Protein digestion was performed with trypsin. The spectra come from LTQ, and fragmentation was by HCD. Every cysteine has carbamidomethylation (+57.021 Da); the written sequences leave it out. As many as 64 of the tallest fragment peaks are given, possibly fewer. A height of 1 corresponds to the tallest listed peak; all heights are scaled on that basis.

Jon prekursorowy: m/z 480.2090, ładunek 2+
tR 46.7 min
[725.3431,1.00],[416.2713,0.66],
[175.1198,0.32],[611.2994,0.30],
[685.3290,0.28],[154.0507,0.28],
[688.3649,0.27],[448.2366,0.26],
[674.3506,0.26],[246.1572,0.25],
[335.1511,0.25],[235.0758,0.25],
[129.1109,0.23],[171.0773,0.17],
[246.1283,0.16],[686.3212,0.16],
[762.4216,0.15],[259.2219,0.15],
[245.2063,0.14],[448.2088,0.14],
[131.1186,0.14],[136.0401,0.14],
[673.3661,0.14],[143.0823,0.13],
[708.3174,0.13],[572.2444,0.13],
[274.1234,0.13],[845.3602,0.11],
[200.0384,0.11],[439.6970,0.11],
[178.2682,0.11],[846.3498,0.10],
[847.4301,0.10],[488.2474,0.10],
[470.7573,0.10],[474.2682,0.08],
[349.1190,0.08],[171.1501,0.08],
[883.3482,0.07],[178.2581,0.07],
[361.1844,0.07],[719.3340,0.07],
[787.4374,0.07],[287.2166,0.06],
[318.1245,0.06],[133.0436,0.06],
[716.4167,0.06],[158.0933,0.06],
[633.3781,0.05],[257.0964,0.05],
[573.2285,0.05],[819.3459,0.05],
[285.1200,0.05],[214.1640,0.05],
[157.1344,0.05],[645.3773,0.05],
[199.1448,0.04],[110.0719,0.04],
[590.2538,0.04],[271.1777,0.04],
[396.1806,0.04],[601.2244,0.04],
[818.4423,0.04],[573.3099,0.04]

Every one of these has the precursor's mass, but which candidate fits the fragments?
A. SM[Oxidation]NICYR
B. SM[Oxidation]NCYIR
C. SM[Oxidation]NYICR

Candidate C. Matched b and y ions per candidate: 5 for A, 5 for B and 7 for C.

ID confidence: 0.99
Fragment assignments: 175.1198 -> y1+, 335.1511 -> y2+, 448.2366 -> y3+, 611.2994 -> y4+, 725.3431 -> y5+, 235.0758 -> b2+, 349.1190 -> b3+, 158.0933 -> y1-NH3+, 318.1245 -> y2-NH3+, 708.3174 -> y5-NH3+, 171.0773 -> b2-CH4SO+, 285.1200 -> b3-CH4SO+, 448.2088 -> precursor-CH4SO++, 133.0436 -> Imm-C(cam)